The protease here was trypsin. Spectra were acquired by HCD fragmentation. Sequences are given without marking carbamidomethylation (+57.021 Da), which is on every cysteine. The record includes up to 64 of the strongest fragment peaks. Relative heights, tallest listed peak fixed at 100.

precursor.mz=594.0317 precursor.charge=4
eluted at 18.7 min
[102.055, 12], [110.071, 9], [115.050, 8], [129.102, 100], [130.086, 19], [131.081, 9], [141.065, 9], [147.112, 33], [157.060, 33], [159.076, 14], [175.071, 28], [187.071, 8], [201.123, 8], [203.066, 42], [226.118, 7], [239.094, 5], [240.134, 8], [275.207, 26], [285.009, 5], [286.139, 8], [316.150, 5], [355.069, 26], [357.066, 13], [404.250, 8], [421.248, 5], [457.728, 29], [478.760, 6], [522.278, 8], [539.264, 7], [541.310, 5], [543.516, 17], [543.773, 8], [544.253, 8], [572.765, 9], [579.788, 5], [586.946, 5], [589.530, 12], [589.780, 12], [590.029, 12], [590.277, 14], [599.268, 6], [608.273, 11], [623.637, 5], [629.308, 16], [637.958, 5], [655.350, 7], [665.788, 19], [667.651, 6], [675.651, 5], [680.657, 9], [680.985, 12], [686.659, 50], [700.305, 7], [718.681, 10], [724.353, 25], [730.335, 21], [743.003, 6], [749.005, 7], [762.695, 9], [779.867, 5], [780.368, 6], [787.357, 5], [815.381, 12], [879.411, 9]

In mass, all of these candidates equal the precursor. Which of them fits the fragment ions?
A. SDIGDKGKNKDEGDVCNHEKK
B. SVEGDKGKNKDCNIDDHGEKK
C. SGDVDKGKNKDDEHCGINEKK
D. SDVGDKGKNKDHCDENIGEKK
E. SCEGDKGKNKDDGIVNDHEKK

The answer is A. Looking at matched b and y ions, we get 23 for A, 15 for B, 6 for C, 8 for D and 7 for E.

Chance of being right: 0.99
Fragment assignments: 102.055 = imm E; 110.071 = imm H; 129.102 = y1-H2O; 130.086 = y1-NH3; 147.112 = y1; 159.076 = int(EG-CO); 175.071 = a2; 187.071 = int(EG); 203.066 = b2; 275.207 = y2; 286.139 = int(DIG); 316.150 = b3; 404.250 = y3; 457.728 = y7++; 522.278 = b10++; 541.310 = y4; 543.516 = y19++++; 579.788 = b11++; 589.530 = parent-H2O++++; 589.780 = parent-NH3++++; 590.029 = parent-NH3++++ isotope; 590.277 = parent-NH3++++ 2nd isotope; 599.268 = b6-NH3; 608.273 = y10++; 629.308 = y16+++; 655.350 = y5; 665.788 = y11++; 667.651 = y17+++; 686.659 = y18+++; 700.305 = b19+++; 724.353 = y19+++; 730.335 = b14++; 743.003 = b20+++; 762.695 = y20+++; 779.867 = b15++; 780.368 = b15++ isotope; 815.381 = y6; 879.411 = y15++